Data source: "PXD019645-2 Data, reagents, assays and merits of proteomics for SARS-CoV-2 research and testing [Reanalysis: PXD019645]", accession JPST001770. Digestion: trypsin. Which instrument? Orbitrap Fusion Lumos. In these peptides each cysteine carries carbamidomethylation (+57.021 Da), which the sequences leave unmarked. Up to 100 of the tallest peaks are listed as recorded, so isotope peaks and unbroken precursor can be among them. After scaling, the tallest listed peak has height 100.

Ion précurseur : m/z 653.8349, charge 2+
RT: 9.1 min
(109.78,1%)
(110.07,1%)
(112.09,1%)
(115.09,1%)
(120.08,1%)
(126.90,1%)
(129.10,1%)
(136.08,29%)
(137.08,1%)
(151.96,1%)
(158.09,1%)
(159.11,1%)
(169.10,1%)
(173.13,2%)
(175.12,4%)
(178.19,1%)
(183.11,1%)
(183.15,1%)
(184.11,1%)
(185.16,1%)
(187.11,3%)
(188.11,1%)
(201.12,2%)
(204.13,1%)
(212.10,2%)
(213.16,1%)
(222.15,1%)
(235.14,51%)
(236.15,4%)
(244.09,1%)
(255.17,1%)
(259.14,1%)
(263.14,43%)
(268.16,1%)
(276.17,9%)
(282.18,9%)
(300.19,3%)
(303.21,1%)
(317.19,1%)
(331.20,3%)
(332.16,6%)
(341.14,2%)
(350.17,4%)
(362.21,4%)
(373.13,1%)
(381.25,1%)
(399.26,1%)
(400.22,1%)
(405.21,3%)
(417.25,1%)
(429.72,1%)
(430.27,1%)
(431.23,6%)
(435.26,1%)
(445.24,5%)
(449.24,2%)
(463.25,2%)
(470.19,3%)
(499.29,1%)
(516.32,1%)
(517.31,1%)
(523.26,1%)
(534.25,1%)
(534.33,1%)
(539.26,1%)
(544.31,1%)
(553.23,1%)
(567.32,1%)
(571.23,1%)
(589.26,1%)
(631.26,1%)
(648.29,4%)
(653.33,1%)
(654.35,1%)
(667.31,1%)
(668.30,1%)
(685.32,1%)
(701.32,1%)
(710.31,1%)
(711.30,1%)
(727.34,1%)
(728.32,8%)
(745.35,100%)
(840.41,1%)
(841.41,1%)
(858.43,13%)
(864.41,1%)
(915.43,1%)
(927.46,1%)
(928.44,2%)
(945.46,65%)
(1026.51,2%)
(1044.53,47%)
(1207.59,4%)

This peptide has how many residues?
Length: 11 residues.

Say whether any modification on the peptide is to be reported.
No, nothing to report.

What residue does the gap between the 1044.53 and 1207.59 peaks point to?
Gap: 163.06 | Match: tyrosine (Y) | Residue mass: 163.06

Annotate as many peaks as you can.
175.12 (y1 +R), 276.17 (y2 +T), 405.21 (y3 +E), 534.25 (y4 +E), 648.29 (y5 +N), 745.35 (y6 +P), 858.43 (y7 +L), 429.72 (y7^2), 945.46 (y8 +S), 1044.53 (y9 +V), 1207.59 (y10 +Y), 263.14 (b2 +VY), 362.21 (b3 +V), 449.24 (b4 +S), 158.09 (y1-NH3), 259.14 (y2-NH3), 631.26 (y5-NH3), 727.34 (y6-H2O), 728.32 (y6-NH3), 840.41 (y7-H2O), 841.41 (y7-NH3), 928.44 (y8-NH3), 1026.51 (y9-H2O), 431.23 (b4-H2O), 544.31 (b5-H2O), 235.14 (a2), 159.11 (VS-CO internal), 169.10 (VS-H2O internal), 173.13 (SL-CO internal), 183.11 (SL-H2O internal), 184.11 (PN-CO internal), 187.11 (VS internal), 201.12 (SL internal), 212.10 (PN internal), 244.09 (NE internal), 282.18 (VSL-H2O internal), 300.19 (VSL internal), 332.16 (YVS-H2O internal), 341.14 (PNE internal), 350.17 (YVS internal), 463.25 (YVSL internal), 470.19 (PNEE internal), 571.23 (PNEET internal), 112.09 (R-NH3 immonium), 136.08 (Y immonium), 137.08 (Y immonium isotope), 188.11 (VS internal isotope), 236.15 (a2 isotope)

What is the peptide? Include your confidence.
VYVSLPNEETR
Chance of being right: 0.99

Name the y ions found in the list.
y1, y2, y3, y4, y5, y6, y7, y8, y9 and y10.

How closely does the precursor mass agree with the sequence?
The calculated m/z comes out at 653.8355, for an error of -0.9 ppm.

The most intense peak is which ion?
At m/z 745.35 the ion is y6, which denotes the last 6 residues (PNEETR), charge 1+.